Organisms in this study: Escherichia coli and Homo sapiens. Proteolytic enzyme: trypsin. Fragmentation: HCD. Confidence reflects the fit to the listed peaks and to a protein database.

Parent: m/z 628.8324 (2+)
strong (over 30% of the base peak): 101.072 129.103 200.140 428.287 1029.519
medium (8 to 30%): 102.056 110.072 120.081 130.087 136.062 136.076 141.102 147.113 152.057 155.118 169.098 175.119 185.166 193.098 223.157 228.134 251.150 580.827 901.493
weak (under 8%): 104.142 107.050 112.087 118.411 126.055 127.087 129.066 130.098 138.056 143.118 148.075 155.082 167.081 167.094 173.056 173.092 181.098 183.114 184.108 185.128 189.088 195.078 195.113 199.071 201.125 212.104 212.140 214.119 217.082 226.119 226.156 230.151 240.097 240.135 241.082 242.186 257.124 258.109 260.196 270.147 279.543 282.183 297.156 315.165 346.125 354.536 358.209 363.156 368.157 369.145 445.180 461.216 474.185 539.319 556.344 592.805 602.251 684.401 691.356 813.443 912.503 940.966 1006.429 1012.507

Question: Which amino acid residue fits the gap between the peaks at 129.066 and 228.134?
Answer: The observed gap, 99.068, agrees with the residue mass of valine (V), 99.068.

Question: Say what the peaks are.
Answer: y1 +K = 147.113; y2 +L = 260.196; y4 +PA = 428.287; y5 +Q = 556.344; y6 +Q = 684.401; y7 +E = 813.443; y9 +SE = 1029.519; b1 +(cam)-A = 129.066; b2 +V = 228.134; b3 +S = 315.165; y1-H2O = 129.103; y1-NH3 = 130.087; y2-H2O = 242.186; y5-NH3 = 539.319; b3-H2O = 297.156; a1 = 101.072; a2 = 200.140; internal PA-CO = 141.102; internal PA = 169.098; internal AL = 185.128; internal SE-CO = 189.088; internal SE-H2O = 199.071; internal SE = 217.082; internal QP = 226.119; internal EQ-H2O = 240.097; internal QQ = 257.124; internal EQ = 258.109; internal PAL = 282.183; internal SEE = 346.125; internal SEEQ = 474.185; Imm-E = 102.056

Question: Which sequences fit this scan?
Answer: (cam)-AVSEEQQPALK
P(correct): 85%
Not ruled out: none

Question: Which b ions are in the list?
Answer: b1, b2 and b3.

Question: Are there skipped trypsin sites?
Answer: No, none.

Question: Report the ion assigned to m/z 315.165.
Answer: At m/z 315.165: b3, corresponding to the first 3 residues (AVS), charge 1+.